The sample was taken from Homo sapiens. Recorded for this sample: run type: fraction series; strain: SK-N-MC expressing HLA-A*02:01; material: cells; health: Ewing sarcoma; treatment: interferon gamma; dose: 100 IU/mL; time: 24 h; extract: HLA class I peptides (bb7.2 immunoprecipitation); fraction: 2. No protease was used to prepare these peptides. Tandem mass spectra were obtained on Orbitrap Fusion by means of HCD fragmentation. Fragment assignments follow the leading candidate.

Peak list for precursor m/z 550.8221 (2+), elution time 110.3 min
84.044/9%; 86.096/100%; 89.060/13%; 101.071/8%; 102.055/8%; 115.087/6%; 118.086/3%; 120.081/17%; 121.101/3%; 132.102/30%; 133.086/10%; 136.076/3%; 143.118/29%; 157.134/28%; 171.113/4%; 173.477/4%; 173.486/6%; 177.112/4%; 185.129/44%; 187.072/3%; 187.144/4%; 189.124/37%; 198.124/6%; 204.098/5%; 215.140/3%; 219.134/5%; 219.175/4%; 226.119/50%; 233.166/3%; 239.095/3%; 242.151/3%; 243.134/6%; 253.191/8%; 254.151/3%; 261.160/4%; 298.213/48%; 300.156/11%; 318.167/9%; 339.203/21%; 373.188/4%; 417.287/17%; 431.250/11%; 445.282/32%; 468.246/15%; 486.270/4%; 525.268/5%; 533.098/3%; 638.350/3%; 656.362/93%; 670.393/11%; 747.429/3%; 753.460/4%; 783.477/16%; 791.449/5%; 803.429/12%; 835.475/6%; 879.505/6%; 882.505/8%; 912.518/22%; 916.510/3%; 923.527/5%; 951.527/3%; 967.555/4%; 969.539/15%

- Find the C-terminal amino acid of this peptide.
  It is leucine or isoleucine (L/I).

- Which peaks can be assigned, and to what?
  132.102 y1 +I
189.124 y2 +G
318.167 y3 +E
431.250 y4 +I
656.362 y6 +PQ
803.429 y7 +F
916.510 y8 +L
185.129 b2 +AL
298.213 b3 +L
445.282 b4 +F
670.393 b6 +PQ
783.477 b7 +I
912.518 b8 +E
969.539 b9 +G
171.113 y2-H2O
300.156 y3-H2O
638.350 y6-H2O
951.527 b9-H2O
157.134 a2
417.287 a4
187.072 int(EG)
198.124 int(PQ-CO)
215.140 int(IE-CO)
226.119 int(PQ)
233.166 int(LF-CO)
242.151 int(QI)
243.134 int(IE)
261.160 int(LF)
339.203 int(PQI)
373.188 int(FPQ)
468.246 int(PQIE)
486.270 int(LFPQ)
525.268 int(PQIEG)
84.044 imm. E-H2O
86.096 imm. L/I
101.071 imm. Q
102.055 imm. E
120.081 imm. F

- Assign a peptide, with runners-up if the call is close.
  ALLFPQIEGI, probability 0.99

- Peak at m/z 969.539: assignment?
  mz=969.539; ion=b9; description=the first 9 residues (ALLFPQIEG), charge 1+

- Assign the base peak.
  At m/z 86.096 the ion is imm. L/I, which denotes the immonium ion of leucine or isoleucine.